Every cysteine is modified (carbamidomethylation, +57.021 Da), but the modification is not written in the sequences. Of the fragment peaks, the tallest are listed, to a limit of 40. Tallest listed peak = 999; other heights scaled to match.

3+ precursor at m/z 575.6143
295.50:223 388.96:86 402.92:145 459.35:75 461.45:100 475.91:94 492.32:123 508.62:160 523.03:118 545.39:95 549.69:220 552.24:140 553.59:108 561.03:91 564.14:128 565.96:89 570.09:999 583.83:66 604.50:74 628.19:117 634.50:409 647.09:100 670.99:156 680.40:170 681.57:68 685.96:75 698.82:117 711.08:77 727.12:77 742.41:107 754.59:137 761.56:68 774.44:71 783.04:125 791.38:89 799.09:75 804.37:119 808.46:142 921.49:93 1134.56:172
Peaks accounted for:
- 552.24: y5
- 680.40: y6
- 808.46: y7
- 921.49: y8
- 461.45: y8++
- 647.09: y11++
- 711.08: y12++
- 754.59: y13++
- 783.04: y14++
- 804.37: b7
- 402.92: b7++
- 459.35: b8++
- 761.56: b13++
- 791.38: y7-NH3
Putative peptide: CGSKAYHLQKSTCGK
Est. probability: 0.99
Modified residues: only the fixed ones; Elemental formula: C71H117N23O23S2; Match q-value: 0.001; Source protein: Ribosomal protein L37 (RPL37, A0ABM5FU34); Protein positions: 22-36; Neutral mass: 1723.821 Da; Order not fixed by the main ion series: A5-H7, S11-C13, G14-K15

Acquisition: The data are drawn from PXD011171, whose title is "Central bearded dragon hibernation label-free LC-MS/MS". The sample is from Pogona vitticeps. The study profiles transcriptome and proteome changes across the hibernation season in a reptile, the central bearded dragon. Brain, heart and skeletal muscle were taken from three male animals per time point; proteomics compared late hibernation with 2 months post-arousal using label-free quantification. The protease used was trypsin. Data acquired on Orbitrap Fusion Lumos. Fragment m/z values are accurate only to about 0.5.